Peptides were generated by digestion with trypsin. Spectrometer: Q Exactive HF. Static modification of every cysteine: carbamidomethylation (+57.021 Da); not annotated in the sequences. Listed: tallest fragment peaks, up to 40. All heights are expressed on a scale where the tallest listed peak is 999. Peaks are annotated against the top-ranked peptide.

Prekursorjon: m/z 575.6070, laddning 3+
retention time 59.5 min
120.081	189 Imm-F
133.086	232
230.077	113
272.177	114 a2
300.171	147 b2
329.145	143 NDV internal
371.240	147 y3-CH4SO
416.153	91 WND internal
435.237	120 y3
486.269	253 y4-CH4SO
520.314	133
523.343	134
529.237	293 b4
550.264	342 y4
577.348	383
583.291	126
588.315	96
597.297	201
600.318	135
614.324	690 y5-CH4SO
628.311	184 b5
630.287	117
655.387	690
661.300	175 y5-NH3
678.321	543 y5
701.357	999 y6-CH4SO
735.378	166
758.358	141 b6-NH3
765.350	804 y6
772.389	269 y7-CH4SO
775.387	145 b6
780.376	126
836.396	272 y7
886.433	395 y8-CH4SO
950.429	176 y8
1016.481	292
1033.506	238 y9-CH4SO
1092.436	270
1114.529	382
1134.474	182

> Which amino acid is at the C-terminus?
It is arginine (R).

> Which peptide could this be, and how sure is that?
LWNDVFNASQDM(ox)LR - 0.99

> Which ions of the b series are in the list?
b2, b4, b5 and b6.

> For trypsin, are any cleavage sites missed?
None.

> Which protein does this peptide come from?
Malate synthase (MS1, Q6X898), residues 225 to 238.